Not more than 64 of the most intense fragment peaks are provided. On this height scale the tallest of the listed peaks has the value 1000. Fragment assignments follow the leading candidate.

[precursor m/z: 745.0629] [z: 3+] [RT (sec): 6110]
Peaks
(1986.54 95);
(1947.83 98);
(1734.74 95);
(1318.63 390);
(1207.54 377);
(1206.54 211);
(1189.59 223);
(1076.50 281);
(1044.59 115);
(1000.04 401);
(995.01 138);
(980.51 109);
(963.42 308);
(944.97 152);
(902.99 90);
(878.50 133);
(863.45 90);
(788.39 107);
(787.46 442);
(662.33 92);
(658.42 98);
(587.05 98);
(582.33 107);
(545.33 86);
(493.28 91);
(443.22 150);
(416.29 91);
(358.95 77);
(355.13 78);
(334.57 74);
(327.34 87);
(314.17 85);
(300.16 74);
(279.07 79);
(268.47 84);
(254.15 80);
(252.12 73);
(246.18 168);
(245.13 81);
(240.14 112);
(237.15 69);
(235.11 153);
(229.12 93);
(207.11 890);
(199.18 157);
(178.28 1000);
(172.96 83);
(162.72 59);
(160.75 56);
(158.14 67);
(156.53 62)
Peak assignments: 246.18: y2+; 416.29: y4+; 545.33: y5+; 658.42: y6+; 787.46: y7+; 1044.59: y9+; 1000.04: y17++; 235.11: b2+; 963.42: b8+; 1076.50: b9+; 1189.59: b10+; 1318.63: b11+; 788.39: b13++; 944.97: b16++; 207.11: a2+; 229.12: internal DI; 300.16: internal EAV; 314.17: internal IEA; 443.22: internal EIEA
Candidate sequences: {"SFDENVRDILEKEIEAVVK": 0.99}
Elemental formula: C98H161N25O34
Calculated monoisotopic mass: 2232.1638 Da
Error: +1.4 ppm
Precursor neutral mass: 2232.167 Da

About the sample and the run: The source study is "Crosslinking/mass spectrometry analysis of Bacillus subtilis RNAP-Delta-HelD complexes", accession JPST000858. Crosslinking mass spectrometry was used to probe how binding of the delta subunit and HelD reshapes Bacillus subtilis RNA polymerase. RNAP purified from a helD/rpoE deletion strain was assembled alone, with delta, with HelD, or with both. Each complex was crosslinked with sulfo-SDA and analysed unfractionated and as size-exclusion fractions enriched for crosslinked peptides. Experimental condition: organism: Bacillus subtilis; material: purified RNA polymerase complex; genotype: RNAP from helD and rpoE (delta) deletion strain; treatment: delta added; extract: unfractionated digest (10%). Enzyme: trypsin. Acquisition instrument: Orbitrap Fusion Lumos.